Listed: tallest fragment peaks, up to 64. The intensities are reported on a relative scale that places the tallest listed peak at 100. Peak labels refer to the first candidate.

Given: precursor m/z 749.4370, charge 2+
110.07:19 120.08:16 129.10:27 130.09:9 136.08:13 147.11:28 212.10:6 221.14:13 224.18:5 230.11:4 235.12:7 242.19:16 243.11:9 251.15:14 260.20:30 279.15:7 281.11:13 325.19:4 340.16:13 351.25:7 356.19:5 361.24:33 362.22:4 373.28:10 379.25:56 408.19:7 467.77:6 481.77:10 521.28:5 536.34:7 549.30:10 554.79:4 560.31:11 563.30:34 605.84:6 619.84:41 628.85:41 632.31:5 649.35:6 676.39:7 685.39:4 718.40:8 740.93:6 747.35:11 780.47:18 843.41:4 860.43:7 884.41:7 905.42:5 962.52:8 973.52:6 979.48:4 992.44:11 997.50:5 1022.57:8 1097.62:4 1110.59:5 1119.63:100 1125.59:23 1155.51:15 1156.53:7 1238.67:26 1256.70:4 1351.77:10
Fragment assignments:
147.11,y1
260.20,y2
373.28,y3
536.34,y4
780.47,y6
1022.57,y8
1119.63,y9
560.31,y9²⁺
1256.70,y10
628.85,y10²⁺
685.39,y11²⁺
242.19,b2
379.25,b3
718.40,b6
962.52,b8
481.77,b8²⁺
1125.59,b9
563.30,b9²⁺
1238.67,b10
619.84,b10²⁺
1351.77,b11
676.39,b11²⁺
129.10,y1-H2O
130.09,y1-NH3
224.18,b2-H2O
361.24,b3-H2O
362.22,b3-NH3
554.79,b9-NH3²⁺
351.25,a3
740.93,parent-NH3²⁺
212.10,int PN
235.12,int HP
243.11,int NQ
251.15,int LH
340.16,int PNQ
521.28,int PFYI
747.35,int PNQPFY
110.07,imm H
120.08,imm F
136.08,imm Y
Proposed sequence: KLHPNQPFYILK
Assignment confidence: 99%
Mass error: +6.1 ppm
Explained intensity: 81%
Measured neutral mass: 1496.859 Da

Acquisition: Source organism: Homo sapiens. Peptides were generated by digestion with trypsin. Dissociation method: HCD.